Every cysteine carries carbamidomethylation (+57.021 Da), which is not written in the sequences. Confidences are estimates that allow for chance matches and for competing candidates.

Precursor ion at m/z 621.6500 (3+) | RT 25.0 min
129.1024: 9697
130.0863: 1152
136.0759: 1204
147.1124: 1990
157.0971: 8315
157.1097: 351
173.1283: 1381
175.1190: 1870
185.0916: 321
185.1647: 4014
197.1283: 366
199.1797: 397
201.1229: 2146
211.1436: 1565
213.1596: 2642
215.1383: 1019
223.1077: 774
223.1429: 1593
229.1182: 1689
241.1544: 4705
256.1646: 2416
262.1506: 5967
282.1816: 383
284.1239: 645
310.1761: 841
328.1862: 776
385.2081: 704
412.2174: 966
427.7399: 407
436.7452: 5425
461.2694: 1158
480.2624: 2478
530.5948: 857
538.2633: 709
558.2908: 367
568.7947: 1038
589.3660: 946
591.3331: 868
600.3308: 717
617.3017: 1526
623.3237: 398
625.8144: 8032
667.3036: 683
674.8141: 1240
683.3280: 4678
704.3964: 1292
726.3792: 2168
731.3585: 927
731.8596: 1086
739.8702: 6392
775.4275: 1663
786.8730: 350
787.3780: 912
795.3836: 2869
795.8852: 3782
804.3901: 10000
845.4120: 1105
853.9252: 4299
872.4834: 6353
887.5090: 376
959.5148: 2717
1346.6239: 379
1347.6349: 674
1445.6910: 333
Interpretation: [+43.0058]-LVEIDNGKQREFESR, probability 99%
Modified residues: carbamylation on the N-terminus | Molecular formula: C78H127N25O28 | Theoretical neutral mass: 1861.9282 Da | Protein match: Prelamin-A/C (LMNA, P02545) | Location: 226-240 | Observed mass: 1861.928 Da | Stretches of unproven order: G7-R10, F12-E13
Fragment ions: {"y1": 175.1190, "y2": 262.1506, "y4": 538.2633, "y5": 667.3036, "y9²⁺": 568.7947, "y10²⁺": 625.8144, "y11²⁺": 683.3280, "y12²⁺": 739.8702, "y13²⁺": 804.3901, "y14²⁺": 853.9252, "b1": 157.0971, "b2": 256.1646, "b3": 385.2081, "y1-H2O": 157.1097, "y10-NH3²⁺": 617.3017, "y11-H2O": 1347.6349, "y11-NH3²⁺": 674.8141, "y12-NH3²⁺": 731.3585, "y13-H2O²⁺": 795.3836, "y13-NH3²⁺": 795.8852, "y14-NH3²⁺": 845.4120, "a1": 129.1024, "internal VE-CO": 201.1229, "internal VE": 229.1182, "y12-NH3²⁺ M+1": 731.8596}

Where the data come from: Biological source: Homo sapiens. Conditions of this sample: material: lung tissue; clinical group: lung squamous cell carcinoma tumor; method: label-free LC-MS/MS, Q Exactive, basic reversed-phase fractionation; fraction: bRPLC fraction 07. Proteolysis: trypsin. Fragmentation | HCD.